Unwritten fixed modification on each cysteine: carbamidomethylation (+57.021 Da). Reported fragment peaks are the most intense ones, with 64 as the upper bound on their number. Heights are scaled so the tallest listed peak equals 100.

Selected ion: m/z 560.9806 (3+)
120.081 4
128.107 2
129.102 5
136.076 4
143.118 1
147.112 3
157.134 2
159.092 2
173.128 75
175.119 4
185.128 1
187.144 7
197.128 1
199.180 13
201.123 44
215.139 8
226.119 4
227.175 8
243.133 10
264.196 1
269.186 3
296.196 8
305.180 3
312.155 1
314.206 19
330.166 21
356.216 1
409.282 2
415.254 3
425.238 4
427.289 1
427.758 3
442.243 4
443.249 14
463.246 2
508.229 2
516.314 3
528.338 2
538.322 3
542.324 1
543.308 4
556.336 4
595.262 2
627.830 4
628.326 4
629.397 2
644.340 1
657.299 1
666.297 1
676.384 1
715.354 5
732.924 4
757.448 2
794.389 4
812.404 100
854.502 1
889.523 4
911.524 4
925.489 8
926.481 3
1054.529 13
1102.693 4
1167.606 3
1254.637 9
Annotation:
m/z 147.112: y1
m/z 305.180: y3
m/z 442.243: y4
m/z 628.326: y5
m/z 715.354: y6
m/z 812.404: y7
m/z 925.489: y8
m/z 463.246: y8 2+
m/z 1054.529: y9
m/z 1167.606: y10
m/z 1254.637: y11
m/z 627.830: y11 2+
m/z 201.123: b2
m/z 314.206: b3
m/z 427.289: b4
m/z 129.102: y1-H2O
m/z 794.389: y7-H2O
m/z 296.196: b3-H2O
m/z 409.282: b4-H2O
m/z 173.128: a2
m/z 199.180: LL-CO internal
m/z 215.139: LE-CO internal
m/z 227.175: LL internal
m/z 243.133: LE internal
m/z 312.155: SLE-H2O internal
m/z 330.166: SLE internal
m/z 356.216: LEI internal
m/z 443.249: LSLE internal
m/z 508.229: PSWH internal
m/z 595.262: PSWHS internal
m/z 666.297: PSWHSA internal
m/z 159.092: W immonium
First choice: SLLLSLEIPSWHSAK
ID confidence: near certain
PTMs: none | Mass error: -2.8 ppm | Precursor neutral mass: 1679.920 Da | Residues whose order the peaks leave open: S1-L2, S13-A14

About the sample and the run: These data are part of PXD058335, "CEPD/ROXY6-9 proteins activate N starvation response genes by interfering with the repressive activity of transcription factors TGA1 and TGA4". Source organism: Arabidopsis thaliana. Conditions of this sample: strain: Col-0; material: root; treatment: biotin 150 µM, 1 h; extract: streptavidin pull-down of biotinylated proteins. The proteins were cleaved with trypsin. Mass spectrometer: Q Exactive HF. Charge deconvolution was applied to those fragments whose charge was readable.